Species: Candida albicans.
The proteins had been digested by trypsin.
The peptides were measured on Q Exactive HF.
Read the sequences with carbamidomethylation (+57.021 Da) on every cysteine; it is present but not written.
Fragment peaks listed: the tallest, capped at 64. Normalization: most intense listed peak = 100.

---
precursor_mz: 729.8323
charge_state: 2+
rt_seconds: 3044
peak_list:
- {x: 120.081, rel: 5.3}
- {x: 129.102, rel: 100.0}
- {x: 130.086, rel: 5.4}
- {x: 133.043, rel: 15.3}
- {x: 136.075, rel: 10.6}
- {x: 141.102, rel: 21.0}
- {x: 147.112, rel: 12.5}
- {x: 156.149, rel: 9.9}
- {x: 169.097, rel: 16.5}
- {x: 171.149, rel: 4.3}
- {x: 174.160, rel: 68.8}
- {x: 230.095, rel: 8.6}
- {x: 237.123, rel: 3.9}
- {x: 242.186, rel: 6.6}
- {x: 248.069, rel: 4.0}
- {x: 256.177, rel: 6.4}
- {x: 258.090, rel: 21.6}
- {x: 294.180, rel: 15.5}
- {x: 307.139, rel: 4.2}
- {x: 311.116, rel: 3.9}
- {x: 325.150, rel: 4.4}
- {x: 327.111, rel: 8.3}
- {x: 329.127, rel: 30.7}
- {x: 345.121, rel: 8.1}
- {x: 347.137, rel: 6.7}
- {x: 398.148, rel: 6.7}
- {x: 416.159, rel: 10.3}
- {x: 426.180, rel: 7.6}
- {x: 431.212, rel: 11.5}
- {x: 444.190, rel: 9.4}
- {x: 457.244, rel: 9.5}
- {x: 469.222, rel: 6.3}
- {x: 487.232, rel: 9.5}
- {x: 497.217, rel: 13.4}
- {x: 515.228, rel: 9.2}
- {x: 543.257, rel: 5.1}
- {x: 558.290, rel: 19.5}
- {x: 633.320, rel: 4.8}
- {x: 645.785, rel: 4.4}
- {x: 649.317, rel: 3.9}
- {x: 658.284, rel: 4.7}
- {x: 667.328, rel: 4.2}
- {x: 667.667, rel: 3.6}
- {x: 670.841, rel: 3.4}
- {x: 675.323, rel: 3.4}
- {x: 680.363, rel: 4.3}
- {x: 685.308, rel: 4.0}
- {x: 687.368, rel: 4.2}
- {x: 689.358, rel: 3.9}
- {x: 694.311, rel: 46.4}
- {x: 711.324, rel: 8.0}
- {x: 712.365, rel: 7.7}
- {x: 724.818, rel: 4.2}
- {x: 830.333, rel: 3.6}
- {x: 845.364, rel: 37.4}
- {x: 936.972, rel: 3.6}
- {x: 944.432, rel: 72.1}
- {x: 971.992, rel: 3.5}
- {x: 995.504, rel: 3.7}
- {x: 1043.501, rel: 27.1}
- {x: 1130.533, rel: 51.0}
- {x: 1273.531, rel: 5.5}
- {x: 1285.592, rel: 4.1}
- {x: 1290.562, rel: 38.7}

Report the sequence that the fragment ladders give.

The precursor appears at m/z 729.8323 with charge 2+; its neutral mass is 1457.650 Da.

The y series is read from the C-terminus and starts from water plus a proton (19.018):
y1 147.112: +128.094 = K
y2 294.180: +147.068 = F
y3 457.244: +163.064 = Y
y4 558.290: +101.046 = T
y 845.364: +287.074 = a gap of unknown composition
y 944.432: +99.068 = V
y 1043.501: +99.069 = V
y 1130.533: +87.032 = S
y 1290.562: +160.029 = C(+57.02)
What is left from the last y ion to MH+: 168.10 = a gap that fits A + P (order open)

b ladder from the N-terminus, baseline proton = 1.007:
b2 169.097: +168.090 = a gap that fits A + P (order open)
b3 329.127: +160.030 = C(+57.02)
b4 416.159: +87.032 = S
b5 515.228: +99.069 = V

Reading, N- to C-terminus: [168.090 Da]CSVV[287.074 Da]TYFK (unresolved stretches are given as masses).

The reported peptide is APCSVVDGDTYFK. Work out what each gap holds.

- AP: calculated 168.090, observed 168.090
- DGD: calculated 287.075, observed 287.074
Its calculated mass is 1457.650 Da, and the precursor gives 1457.650.

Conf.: secure, 99%
Annotation: imm F = 120.081 | y1-H2O = 129.102 | y1-NH3 = 130.086 | imm C(cam) = 133.043 | imm Y = 136.075 | a2 = 141.102 | y1 = 147.112 | b2 = 169.097 | internal PC-CO = 230.095 | internal CS = 248.069 | internal PC = 258.090 | y2 = 294.180 | b3-H2O = 311.116 | internal PCS-H2O = 327.111 | b3 = 329.127 | internal PCS = 345.121 | internal CSV = 347.137 | b4-H2O = 398.148 | b4 = 416.159 | internal PCSV = 444.190 | y3 = 457.244 | a5 = 487.232 | b5-H2O = 497.217 | b5 = 515.228 | internal PCSVV = 543.257 | y4 = 558.290 | y11++ = 645.785 | internal PCSVVD = 658.284 | y12-H2O++ = 685.308 | y12++ = 694.311 | y7 = 845.364 | y8 = 944.432 | y9 = 1043.501 | y10 = 1130.533 | y11-NH3 = 1273.531 | y11 = 1290.562